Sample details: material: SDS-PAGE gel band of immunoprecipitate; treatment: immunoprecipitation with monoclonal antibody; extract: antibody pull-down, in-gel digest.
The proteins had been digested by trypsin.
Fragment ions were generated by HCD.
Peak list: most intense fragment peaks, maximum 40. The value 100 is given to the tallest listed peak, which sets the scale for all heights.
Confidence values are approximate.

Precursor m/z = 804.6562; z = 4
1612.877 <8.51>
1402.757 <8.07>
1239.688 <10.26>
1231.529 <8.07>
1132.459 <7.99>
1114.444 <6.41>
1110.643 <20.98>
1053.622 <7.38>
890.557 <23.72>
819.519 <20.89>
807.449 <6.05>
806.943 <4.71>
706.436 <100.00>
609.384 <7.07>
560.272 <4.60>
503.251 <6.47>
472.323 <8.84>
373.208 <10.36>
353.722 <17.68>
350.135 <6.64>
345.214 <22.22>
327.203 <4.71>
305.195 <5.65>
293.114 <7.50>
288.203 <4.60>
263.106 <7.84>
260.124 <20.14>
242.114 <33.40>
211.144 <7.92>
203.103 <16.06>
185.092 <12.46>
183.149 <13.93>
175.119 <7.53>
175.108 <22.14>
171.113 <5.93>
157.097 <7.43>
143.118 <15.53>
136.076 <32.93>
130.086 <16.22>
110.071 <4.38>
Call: TTGIVM[+15.9949]DSGDGVSHTVPIYEGYTLPHAILR
Conf.: 90%
Modifications: oxidation on M6
Calculated monoisotopic mass: 3214.5969 Da
Explained intensity: 75%
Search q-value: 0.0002
Residues whose order the peaks leave open: V5-T23, A27-I28
Fragment annotation:
* 110.071 = imm. H
* 136.076 = imm. Y
* 143.118 = internal GI-28
* 157.097 = internal GV
* 171.113 = internal GI
* 175.108 = a_2
* 175.119 = y_1
* 183.149 = internal PI-28
* 185.092 = b_2-18
* 203.103 = b_2
* 211.144 = internal PI
* 242.114 = b_3-18
* 260.124 = b_3
* 288.203 = y_2
* 293.114 = internal YE
* 305.195 = y_5^2+
* 345.214 = a_4
* 350.135 = internal YEG
* 353.722 = y_6^2+
* 373.208 = b_4
* 472.323 = y_4
* 503.251 = internal PIYE
* 560.272 = internal PIYEG
* 609.384 = y_5
* 706.436 = y_6
* 819.519 = y_7